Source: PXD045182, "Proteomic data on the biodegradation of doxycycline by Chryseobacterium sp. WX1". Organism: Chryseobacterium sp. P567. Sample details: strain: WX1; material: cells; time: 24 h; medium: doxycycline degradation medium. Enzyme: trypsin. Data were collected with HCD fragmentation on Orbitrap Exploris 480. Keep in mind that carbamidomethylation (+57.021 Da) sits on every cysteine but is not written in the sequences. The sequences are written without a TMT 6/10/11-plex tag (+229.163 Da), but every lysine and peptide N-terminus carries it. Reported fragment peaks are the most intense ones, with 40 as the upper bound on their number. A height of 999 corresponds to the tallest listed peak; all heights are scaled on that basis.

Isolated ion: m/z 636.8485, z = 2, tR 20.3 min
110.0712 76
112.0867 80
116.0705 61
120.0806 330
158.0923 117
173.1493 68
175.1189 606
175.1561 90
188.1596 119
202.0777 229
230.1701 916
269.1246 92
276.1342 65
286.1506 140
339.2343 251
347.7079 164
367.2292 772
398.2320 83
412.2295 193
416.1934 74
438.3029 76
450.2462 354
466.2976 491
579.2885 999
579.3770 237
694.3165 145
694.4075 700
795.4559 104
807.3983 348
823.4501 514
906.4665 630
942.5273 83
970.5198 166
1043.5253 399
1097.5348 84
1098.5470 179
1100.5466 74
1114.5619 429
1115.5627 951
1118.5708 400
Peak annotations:
- y4+, 579.2885
- whole tag, 230.1701
- b1+, 367.2292
- b4+, 694.4075
- y7+, 906.4665
- y1+, 175.1189
- b5+, 823.4501
- b2+, 466.2976
- y3+, 450.2462
- y6+, 807.3983
- Imm-F, 120.0806
- a1+, 339.2343
- b3+, 579.3770
- b5++, 412.2295
- b6+, 970.5198
- b4++, 347.7079
- y5+, 694.3165
- y2-NH3+, 286.1506
- y1-NH3+, 158.0923
- a5+, 795.4559
- a6+, 942.5273
- Imm-R-NH3, 112.0867
- a2+, 438.3029
- Imm-H, 110.0712
- internal FQ, 276.1342
Rank 1: HVIDEFQR
ID confidence: almost certain
Not ruled out: nothing close
Elemental formula: C54[13C]4H90N15[15N]O16
Calculated mass: 1271.6825 Da
Intensity explained: 72%
Backbone bonds with an ion: 7 of 7
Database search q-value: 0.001